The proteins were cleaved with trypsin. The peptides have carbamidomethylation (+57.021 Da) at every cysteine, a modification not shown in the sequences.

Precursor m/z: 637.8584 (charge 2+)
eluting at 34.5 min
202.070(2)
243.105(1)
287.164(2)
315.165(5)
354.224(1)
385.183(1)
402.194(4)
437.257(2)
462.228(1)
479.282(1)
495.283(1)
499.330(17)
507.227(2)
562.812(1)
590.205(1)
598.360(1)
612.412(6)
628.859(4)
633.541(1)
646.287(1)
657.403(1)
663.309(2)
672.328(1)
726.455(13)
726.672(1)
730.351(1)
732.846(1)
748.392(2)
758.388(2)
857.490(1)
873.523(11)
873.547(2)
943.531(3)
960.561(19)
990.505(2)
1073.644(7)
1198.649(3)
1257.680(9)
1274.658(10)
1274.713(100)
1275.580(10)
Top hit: SNISFNLPVRK
Est. probability: 0.99
Also possible: none close
PTMs: none
Mass error: -9.4 ppm
Share of listed intensity explained: 77%
Bond coverage: 6 of 10
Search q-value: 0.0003
Residues the ladder does not order: S1-N2, P8-K11
Peak annotations: 287.164 = a3+, 315.165 = b3+, 402.194 = b4+, 437.257 = y7++, 462.228 = int. NISF, 499.330 = y4+, 612.412 = y5+, 628.859 = parent-H2O++, 646.287 = b6-NH3+, 663.309 = b6+, 726.455 = y6+, 758.388 = b7-H2O+, 873.523 = y7+, 943.531 = y8-NH3+, 960.561 = y8+, 1073.644 = y9+, 1274.713 = parent+